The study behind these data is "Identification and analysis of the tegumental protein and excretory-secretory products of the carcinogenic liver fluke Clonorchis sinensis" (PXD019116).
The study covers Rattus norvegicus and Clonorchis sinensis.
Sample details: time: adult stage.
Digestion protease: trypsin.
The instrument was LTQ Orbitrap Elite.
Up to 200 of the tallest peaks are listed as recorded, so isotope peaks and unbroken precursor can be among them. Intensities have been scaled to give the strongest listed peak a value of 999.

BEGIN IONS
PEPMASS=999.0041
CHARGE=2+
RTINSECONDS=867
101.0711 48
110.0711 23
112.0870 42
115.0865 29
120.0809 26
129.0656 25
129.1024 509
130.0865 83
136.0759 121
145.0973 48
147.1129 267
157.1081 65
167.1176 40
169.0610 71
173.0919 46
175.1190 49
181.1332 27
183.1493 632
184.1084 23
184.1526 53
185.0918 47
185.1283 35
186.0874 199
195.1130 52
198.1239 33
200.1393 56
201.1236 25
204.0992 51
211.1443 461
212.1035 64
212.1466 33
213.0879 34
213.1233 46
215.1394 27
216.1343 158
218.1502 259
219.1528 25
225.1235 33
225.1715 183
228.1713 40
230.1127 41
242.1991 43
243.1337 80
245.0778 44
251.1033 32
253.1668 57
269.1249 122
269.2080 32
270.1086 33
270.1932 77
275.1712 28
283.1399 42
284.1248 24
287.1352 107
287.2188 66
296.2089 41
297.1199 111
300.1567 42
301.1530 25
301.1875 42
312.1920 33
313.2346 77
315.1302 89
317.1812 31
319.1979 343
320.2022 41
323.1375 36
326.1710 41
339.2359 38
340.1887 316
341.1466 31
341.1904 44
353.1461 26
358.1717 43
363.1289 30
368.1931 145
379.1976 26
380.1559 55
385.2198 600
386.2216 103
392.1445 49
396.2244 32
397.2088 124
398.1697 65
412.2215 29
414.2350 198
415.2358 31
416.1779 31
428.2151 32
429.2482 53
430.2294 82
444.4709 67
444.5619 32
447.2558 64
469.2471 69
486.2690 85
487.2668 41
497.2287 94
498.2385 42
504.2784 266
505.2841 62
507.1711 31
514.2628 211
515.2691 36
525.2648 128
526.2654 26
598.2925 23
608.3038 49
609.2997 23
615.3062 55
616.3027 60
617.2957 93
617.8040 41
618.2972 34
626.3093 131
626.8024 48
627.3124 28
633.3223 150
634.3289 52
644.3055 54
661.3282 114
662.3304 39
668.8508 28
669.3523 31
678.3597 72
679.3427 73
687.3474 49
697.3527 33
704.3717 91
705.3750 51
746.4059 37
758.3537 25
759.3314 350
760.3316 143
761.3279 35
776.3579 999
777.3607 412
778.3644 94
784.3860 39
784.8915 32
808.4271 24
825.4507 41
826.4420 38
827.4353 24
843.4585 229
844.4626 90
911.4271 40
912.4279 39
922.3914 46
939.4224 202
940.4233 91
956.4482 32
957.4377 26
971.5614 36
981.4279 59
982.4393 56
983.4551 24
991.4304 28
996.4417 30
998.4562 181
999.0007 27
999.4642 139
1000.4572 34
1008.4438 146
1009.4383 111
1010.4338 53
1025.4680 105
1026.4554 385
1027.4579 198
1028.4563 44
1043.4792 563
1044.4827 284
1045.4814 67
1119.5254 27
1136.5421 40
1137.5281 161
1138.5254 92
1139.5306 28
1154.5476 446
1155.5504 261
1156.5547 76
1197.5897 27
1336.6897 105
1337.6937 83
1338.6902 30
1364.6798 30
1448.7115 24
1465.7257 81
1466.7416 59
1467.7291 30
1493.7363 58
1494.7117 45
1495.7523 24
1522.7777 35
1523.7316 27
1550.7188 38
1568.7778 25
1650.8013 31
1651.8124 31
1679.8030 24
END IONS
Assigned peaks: 101.0711 imm Q, 112.0870 imm R-NH3, 120.0809 imm F, 129.1024 y1-H2O, 130.0865 y1-NH3, 136.0759 imm Y, 145.0973 int(TA-CO), 147.1129 y1, 173.0919 int(TA), 183.1493 int(PL-CO), 184.1526 int(PL-CO) 13C, 186.0874 int(GQ), 198.1239 int(SK-H2O), 200.1393 y2-H2O, 201.1236 y2-NH3, 211.1443 int(PL), 212.1035 int(QT-H2O), 212.1466 int(PL) 13C, 215.1394 int(LE-CO), 216.1343 int(SK), 218.1502 y2, 219.1528 y2 13C, 225.1235 int(LE-H2O), 230.1127 int(QT), 242.1991 a2, 243.1337 int(LE), 245.0778 int(DE), 251.1033 int(YS), 253.1668 b2-NH3, 269.1249 int(GQT-H2O), 270.1932 b2, 283.1399 int(QTA-H2O), 287.1352 int(GQT), 297.1199 int(EGQ-H2O), 300.1567 int(LEG), 301.1530 int(QTA), 301.1875 y3-H2O, 315.1302 int(EGQ), 319.1979 y3, 320.2022 y3 13C, 340.1887 int(PLE), 341.1904 int(PLE) 13C, 358.1717 int(GQTA), 368.1931 b3-NH3, 379.1976 int(YSK), 385.2198 b3, 386.2216 b3 13C, 392.1445 int(DEF), 397.2088 int(PLEG), 416.1779 int(EGQT), 428.2151 int(LEGQ), 429.2482 y4-H2O, 430.2294 y4-NH3, 447.2558 y4, 486.2690 y5-H2O, 504.2784 y5, 505.2841 y5 13C, 507.1711 int(DEFD), 514.2628 b4, 515.2691 b4 13C, 525.2648 int(PLEGQ), 526.2654 int(PLEGQ) 13C, 615.3062 y6-H2O, 617.2957 b10-H2O++, 626.3093 b10++, 633.3223 y6, 634.3289 y6 13C, 644.3055 b5-NH3, 661.3282 b5, 662.3304 b5 13C, 746.4059 y7, 758.3537 b6-H2O, 759.3314 b6-NH3, 760.3316 b6-NH3 13C, 761.3279 b6-NH3 13C2, 776.3579 b6, 777.3607 b6 13C, 778.3644 b6 13C2, 825.4507 y8-H2O, 843.4585 y8, 844.4626 y8 13C, 911.4271 a7, 912.4279 a7 13C, 922.3914 b7-NH3, 939.4224 b7, 940.4233 b7 13C, 971.5614 y9, 998.4562 a8, 999.0007 prec++, 999.4642 a8 13C, 1008.4438 b8-H2O, 1009.4383 b8-H2O 13C, 1010.4338 b8-H2O 13C2, 1026.4554 b8, 1027.4579 b8 13C, 1028.4563 b8 13C2, 1136.5421 b9-H2O, 1137.5281 b9-NH3, 1138.5254 b9-NH3 13C, 1139.5306 b9-NH3 13C2, 1154.5476 b9, 1155.5504 b9 13C, 1156.5547 b9 13C2, 1336.6897 a11, 1337.6937 a11 13C, 1338.6902 a11 13C2, 1364.6798 b11, 1465.7257 y13-H2O, 1466.7416 y13-H2O 13C, 1493.7363 b12
Likeliest peptide: RIDEFDYSKPLEGQTAK 99%
PTMs: none
Molecular formula: C88H137N23O30
Explained intensity: 74%
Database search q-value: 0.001
Protein: Succinate dehydrogenase flavoprotein subunit 1 SDH1 (CSKR_112810, A0A8T1MTS0)
Residues: 587-603
Neutral mass: 1995.994 Da
Order taken from the database: R1-I2